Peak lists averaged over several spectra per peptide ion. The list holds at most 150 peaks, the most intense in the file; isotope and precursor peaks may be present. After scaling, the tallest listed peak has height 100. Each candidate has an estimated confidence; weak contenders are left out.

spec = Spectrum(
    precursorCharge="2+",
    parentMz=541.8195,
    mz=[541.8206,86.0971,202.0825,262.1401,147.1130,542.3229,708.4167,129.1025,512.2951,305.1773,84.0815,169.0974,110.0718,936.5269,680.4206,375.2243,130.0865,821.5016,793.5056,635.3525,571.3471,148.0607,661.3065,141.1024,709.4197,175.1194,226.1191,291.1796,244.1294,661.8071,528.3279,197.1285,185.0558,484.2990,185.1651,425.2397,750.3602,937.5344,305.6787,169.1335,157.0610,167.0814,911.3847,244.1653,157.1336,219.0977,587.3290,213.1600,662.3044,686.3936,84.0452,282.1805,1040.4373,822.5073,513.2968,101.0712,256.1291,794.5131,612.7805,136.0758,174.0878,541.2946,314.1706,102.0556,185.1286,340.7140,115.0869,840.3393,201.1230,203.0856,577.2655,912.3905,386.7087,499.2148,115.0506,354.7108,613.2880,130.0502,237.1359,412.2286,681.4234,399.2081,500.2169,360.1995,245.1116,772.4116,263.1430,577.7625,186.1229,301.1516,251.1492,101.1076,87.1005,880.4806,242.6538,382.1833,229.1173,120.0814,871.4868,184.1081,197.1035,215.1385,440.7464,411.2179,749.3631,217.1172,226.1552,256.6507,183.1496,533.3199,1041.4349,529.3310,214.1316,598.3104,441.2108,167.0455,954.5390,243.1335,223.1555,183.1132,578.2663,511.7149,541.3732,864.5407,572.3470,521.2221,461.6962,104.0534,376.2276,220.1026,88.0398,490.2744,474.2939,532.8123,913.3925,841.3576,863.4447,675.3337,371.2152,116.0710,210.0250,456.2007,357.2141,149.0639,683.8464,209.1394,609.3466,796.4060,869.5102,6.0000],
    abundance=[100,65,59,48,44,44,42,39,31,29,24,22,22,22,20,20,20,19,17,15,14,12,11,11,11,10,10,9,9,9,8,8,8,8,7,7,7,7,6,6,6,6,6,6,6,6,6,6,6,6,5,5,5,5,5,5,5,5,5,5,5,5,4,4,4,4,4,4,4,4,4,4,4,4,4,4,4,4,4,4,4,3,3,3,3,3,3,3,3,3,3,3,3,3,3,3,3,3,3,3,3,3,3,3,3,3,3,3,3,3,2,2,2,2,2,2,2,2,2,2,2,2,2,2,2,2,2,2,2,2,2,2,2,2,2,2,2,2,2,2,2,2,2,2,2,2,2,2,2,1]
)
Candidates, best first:
#1 GRNALPVLDK (99%)
Modified residues: none; Formula: C47H83N15O14; Theoretical neutral mass: 1081.6244 Da; Matched intensity: 62%; Cleavages seen: 7 of 9; Residues the ladder does not order: G1-R2, N3-A4
Fragment annotation:
- K-NH3 immonium, 84.0815
- L/I immonium, 86.0971
- L/I immonium 13C, 87.1005
- D immonium, 88.0398
- K immonium, 101.1076
- y1-H2O, 129.1025
- y1-NH3, 130.0865
- y1, 147.1130
- int. AL-CO, 157.1336
- int. PV-CO, 169.1335
- int. AL, 185.1286
- int. VL-CO, 185.1651
- b2-NH3, 197.1035
- int. PV, 197.1285
- int. LD-CO, 201.1230
- int. VL, 213.1600
- b2, 214.1316
- int. LD, 229.1173
- y2-H2O, 244.1294
- y2-NH3, 245.1116
- b5++, 256.6507
- y2, 262.1401
- y2 13C, 263.1430
- int. ALP, 282.1805
- b6++, 305.1773
- b6++ 13C, 305.6787
- b7++, 354.7108
- y3-H2O, 357.2141
- a4, 371.2152
- y3, 375.2243
- y3 13C, 376.2276
- b4-NH3, 382.1833
- b4, 399.2081
- int. PVLD, 425.2397
- y4, 474.2939
- a5, 484.2990
- b5, 512.2951
- b5 13C, 513.2968
- prec-H2O++, 532.8123
- prec-H2O++ 13C, 533.3199
- prec++, 541.8206
- prec++ 13C, 542.3229
- y5, 571.3471
- y5 13C, 572.3470
- b6, 609.3466
- a7, 680.4206
- a7 13C, 681.4234
- b7, 708.4167
- b7 13C, 709.4197
- a8, 793.5056
- a8 13C, 794.5131
- b8, 821.5016
- b8 13C, 822.5073
- y8, 869.5102
- b9, 936.5269
- b9 13C, 937.5344

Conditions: Material from Escherichia coli was analysed. Tandem mass spectra were obtained by HCD.